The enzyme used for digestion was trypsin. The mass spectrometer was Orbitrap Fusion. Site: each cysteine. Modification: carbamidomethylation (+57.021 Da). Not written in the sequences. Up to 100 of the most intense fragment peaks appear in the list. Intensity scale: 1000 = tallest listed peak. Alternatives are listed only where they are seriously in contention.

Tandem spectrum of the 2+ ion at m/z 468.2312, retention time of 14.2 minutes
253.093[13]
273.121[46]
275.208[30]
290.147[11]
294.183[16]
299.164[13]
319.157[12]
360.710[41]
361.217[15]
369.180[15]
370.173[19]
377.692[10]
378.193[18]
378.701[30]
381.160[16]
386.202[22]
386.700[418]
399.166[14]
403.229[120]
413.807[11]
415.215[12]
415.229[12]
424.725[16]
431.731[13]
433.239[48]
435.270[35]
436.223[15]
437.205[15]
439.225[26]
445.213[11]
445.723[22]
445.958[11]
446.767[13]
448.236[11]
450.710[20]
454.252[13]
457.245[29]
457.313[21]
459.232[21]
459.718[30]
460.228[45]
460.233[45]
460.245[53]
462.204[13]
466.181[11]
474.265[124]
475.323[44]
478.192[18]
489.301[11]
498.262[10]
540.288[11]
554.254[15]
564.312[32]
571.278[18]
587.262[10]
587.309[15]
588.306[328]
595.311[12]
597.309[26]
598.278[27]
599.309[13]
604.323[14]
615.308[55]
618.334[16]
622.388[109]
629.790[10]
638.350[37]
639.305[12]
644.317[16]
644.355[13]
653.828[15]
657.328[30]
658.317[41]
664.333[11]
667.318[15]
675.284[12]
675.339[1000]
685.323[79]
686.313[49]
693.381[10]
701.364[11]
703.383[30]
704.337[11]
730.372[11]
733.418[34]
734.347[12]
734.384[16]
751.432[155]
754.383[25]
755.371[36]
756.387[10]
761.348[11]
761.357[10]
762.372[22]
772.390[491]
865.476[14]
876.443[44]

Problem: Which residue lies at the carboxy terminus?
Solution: Residue: arginine (R).

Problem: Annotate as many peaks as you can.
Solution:
273.121 y_2-NH3
290.147 y_2
370.173 internal PSNA
377.692 y_7-H2O(2+)
378.193 y_7-NH3(2+)
386.202 y_3-NH3
386.700 y_7(2+)
403.229 y_3
457.245 y_4-NH3
459.232 prec-H2O(2+)
459.718 prec-NH3(2+)
462.204 b_4
474.265 y_4
571.278 y_5-NH3
588.306 y_5
598.278 internal PSNAID
657.328 y_6-H2O
658.317 y_6-NH3
675.339 y_6
754.383 y_7-H2O
755.371 y_7-NH3
761.348 b_7
772.390 y_7

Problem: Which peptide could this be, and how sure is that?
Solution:
- YPSNAIDR, probability 99%

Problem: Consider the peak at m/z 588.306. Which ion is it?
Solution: At m/z 588.306 the ion is y_5, which denotes the last 5 residues (NAIDR), charge 1+.

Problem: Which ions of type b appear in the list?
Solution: b4 and b7.

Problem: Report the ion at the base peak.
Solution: The peak at m/z 675.339 is the ion y_6, which here means the last 6 residues (SNAIDR), charge 1+.